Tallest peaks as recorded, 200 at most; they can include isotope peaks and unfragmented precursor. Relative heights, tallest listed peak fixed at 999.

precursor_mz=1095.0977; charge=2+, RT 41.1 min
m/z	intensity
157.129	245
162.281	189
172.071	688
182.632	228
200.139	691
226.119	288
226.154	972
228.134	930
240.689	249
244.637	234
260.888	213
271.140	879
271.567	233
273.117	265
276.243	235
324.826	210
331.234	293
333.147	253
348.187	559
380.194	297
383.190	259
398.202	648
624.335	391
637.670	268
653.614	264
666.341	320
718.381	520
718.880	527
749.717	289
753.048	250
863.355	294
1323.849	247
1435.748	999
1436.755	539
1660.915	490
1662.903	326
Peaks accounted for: y4 348.187, y6 +YI 624.335, y13 1435.748, y13 2+ 718.381, y15 +PK 1660.915, b2 +NI 228.134, b4-H2O 398.202, a2 200.139, y13 2+ isotope 718.880, y13 isotope 1436.755
Sequence: NITSLPKPPQFQTIYISGGK (0.90)
PTMs: none; Calculated mass: 2188.1892 Da; Error: -3.8 ppm; Matched intensity: 43%; Backbone bonds with an ion: 5 of 19; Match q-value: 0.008; Protein: DEAD/DEAH box helicase domain protein (Fjoh_2613, A5FGM8); Residues: 355-374; Taxon: Flavobacterium johnsoniae; Observed mass: 2188.181 Da; Residues whose order the peaks leave open: N1-I2, T3-L5, P6-K7, P8-I14, Y15-I16, S17-K20

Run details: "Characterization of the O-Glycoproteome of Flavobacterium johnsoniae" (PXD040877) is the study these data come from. Material from Flavobacterium johnsoniae UW101 was analysed. The sample: strain: UW101; extract: SDS-PAGE gel bands, trypsin digest. The proteins had been digested by trypsin. Acquired on Orbitrap Fusion Lumos.